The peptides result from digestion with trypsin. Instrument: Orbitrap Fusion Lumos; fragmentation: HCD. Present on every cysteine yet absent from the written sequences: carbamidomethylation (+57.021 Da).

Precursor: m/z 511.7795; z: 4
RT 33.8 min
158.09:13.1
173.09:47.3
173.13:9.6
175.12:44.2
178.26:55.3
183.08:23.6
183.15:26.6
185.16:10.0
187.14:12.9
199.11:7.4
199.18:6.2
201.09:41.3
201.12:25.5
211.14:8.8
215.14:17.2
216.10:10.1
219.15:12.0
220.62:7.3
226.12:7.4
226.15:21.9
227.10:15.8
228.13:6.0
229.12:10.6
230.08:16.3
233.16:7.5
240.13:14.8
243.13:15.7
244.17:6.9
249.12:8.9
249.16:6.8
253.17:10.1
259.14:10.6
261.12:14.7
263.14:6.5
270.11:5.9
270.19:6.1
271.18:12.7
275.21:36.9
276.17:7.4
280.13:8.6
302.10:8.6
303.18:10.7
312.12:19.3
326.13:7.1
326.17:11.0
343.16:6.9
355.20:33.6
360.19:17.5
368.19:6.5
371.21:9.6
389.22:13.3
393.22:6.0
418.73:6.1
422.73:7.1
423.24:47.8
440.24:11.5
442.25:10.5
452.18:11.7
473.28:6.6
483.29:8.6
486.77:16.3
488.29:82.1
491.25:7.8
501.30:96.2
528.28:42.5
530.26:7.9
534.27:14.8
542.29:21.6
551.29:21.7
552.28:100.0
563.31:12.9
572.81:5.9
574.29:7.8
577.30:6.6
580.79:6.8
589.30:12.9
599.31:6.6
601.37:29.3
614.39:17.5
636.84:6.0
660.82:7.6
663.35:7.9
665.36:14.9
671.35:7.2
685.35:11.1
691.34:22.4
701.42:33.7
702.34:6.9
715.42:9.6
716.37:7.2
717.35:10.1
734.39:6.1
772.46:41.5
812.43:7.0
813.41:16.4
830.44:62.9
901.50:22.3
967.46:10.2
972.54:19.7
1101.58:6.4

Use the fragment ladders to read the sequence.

Precursor at m/z 511.7795 and 4+, hence neutral mass 2043.089 Da.

Here is the y series, read from the C-terminus and starting from water plus a proton (19.018):
y2 275.21: +256.19 = a gap consistent with K + K
y4 501.30: +226.09 = possibly E + P
y5 614.39: +113.09 = L/I
y6 701.42: +87.03 = S
y7 772.46: +71.04 = A
y8 901.50: +129.04 = E
y9 972.54: +71.04 = A
y10 1101.58: +129.04 = E
Mass difference, last y ion to MH+: 942.52 = unidentified residues

Beginning at a proton (1.007), read the b ions from the N-terminus:
b2 226.15: +225.14 = possibly K + P
b3 389.22: +163.07 = Y
b4 488.29: +99.07 = V
b5 601.37: +113.08 = L/I
b6 715.42: +114.05 = N
b7 830.44: +115.02 = D

b 830.44 plus y 1101.58 differs from the neutral mass plus two protons by 113.08 = L/I

Combined: (225.14 Da)YVLNDLEAEASL(226.09 Da)(256.19 Da). These steps give only the mass of each gap. I and L are not distinguished.

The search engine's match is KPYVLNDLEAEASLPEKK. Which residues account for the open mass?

225.14 = KP (calculated 225.148)
226.09 = PE (calculated 226.095)
256.19 = KK (calculated 256.190)
Peptide mass: 2043.089 Da (calculated).

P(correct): 99%
Assigned peaks: [(226.15, "b2"), (275.21, "y2"), (343.16, "internal LND"), (355.20, "internal PEK"), (360.19, "internal PYV"), (371.21, "b3-H2O"), (389.22, "b3"), (442.25, "y8-H2O(2+)"), (473.28, "internal PYVL"), (483.29, "y4-H2O"), (486.77, "y9(2+)"), (488.29, "b4"), (501.30, "y4"), (528.28, "b9-NH3(2+)"), (542.29, "y10-H2O(2+)"), (551.29, "y10(2+)"), (601.37, "b5"), (614.39, "y5"), (701.42, "y6"), (702.34, "internal PYVLND"), (715.42, "b6"), (772.46, "y7"), (812.43, "b7-H2O"), (813.41, "b7-NH3"), (830.44, "b7"), (901.50, "y8"), (972.54, "y9"), (1101.58, "y10")]